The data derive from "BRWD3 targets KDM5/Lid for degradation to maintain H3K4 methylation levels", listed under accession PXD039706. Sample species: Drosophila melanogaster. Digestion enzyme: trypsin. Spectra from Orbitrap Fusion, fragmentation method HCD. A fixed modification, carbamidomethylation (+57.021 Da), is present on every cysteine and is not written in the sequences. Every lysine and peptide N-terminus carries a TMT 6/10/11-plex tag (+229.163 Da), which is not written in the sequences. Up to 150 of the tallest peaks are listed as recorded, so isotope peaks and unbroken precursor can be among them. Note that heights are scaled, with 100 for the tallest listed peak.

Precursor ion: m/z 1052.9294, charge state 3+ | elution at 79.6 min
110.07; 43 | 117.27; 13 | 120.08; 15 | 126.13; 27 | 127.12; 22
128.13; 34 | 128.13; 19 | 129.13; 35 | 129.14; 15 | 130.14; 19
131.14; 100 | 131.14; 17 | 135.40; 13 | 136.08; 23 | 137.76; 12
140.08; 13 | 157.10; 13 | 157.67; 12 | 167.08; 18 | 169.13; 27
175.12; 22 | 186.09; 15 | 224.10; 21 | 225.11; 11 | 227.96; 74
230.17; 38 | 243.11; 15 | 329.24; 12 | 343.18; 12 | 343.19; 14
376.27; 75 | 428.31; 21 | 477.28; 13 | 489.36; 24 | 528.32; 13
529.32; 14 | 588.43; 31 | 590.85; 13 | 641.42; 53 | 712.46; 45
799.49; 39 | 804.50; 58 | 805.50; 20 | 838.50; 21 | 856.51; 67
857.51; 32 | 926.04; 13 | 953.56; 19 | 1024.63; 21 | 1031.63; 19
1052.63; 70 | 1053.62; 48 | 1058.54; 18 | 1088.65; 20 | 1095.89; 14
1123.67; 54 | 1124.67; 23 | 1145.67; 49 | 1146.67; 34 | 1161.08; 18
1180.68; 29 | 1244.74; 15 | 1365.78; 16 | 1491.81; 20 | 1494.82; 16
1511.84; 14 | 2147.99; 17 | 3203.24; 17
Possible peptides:
1) VVNVASGPVAGPSFIGGSSVGGGAVSQ[Deamidated]VIK (98%)
Theoretical neutral mass: 3155.7596 Da
Error: +2.1 ppm
Share of listed intensity explained: 64%
Backbone bonds with an ion: 18 of 29
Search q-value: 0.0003
Observed mass: 3155.766 Da
Residues whose order the peaks leave open: N3-V4, V9-A10, P12-F14, I15-S19, G23-V25, S26-Q27
Matched peaks: 120.08 = Imm-F, 126.13 = tag reporter, 127.12 = tag reporter, 128.13 = tag reporter, 128.13 = tag reporter, 129.13 = tag reporter, 129.14 = tag reporter, 130.14 = tag reporter, 131.14 = tag reporter, 131.14 = tag reporter, 157.10 = internal VG, 186.09 = internal GGA, 230.17 = intact tag, 243.11 = internal GGGA, 329.24 = b1, 376.27 = y1, 428.31 = b2, 489.36 = y2, 588.43 = y3, 641.42 = b4, 712.46 = b5, 799.49 = b6, 804.50 = y5, 805.50 = y5 isotope, 838.50 = b7-H2O, 856.51 = b7, 857.51 = b7 isotope, 953.56 = b8, 1031.63 = y8, 1088.65 = y9, 1123.67 = b10, 1124.67 = b10 isotope, 1145.67 = y10, 1146.67 = y10 isotope, 1180.68 = b11, 1244.74 = y11, 1494.82 = b14-NH3, 1511.84 = b14